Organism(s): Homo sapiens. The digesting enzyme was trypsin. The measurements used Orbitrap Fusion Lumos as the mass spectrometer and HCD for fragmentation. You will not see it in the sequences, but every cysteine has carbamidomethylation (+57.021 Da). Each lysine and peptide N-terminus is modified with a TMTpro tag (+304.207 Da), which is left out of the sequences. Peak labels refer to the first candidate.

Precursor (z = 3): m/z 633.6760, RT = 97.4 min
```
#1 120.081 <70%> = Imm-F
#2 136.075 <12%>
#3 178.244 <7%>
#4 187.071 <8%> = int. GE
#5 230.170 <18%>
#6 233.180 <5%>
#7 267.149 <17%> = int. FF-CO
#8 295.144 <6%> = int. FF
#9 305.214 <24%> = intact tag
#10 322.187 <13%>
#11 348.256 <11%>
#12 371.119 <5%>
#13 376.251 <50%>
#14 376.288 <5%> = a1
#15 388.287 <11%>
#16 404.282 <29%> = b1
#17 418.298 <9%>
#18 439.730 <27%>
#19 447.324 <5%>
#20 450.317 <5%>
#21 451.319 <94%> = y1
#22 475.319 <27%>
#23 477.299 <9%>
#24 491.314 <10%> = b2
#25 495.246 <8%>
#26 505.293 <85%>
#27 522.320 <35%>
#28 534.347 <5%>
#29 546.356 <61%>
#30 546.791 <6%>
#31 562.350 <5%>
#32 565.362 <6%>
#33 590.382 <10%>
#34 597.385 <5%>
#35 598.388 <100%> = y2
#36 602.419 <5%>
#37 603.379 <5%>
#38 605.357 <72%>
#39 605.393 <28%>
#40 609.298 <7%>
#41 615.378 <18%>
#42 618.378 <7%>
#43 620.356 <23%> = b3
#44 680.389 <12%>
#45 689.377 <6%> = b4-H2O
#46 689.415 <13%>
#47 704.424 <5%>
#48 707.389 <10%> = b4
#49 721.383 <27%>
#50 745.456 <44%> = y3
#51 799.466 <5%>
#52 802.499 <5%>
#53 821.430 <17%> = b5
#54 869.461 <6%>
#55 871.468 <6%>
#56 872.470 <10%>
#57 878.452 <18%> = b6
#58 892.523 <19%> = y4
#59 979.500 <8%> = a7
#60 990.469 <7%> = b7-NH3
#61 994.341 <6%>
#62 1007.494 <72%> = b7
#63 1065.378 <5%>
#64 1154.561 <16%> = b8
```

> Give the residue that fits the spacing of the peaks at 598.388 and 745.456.
Delta = 147.068; match: phenylalanine (F) (residue mass 147.068).

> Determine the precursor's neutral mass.
From (m/z − 1.00728) × 3 we get 1898.006 Da.

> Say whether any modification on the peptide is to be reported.
Nope.

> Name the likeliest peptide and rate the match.
VSESNGEFFFK (confidence 99%)

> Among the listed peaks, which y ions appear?
y1, y2, y3 and y4.

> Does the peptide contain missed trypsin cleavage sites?
No, none.

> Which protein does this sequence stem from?
Integrator complex subunit 2 (INTS2, Q9H0H0), residues 153 to 163.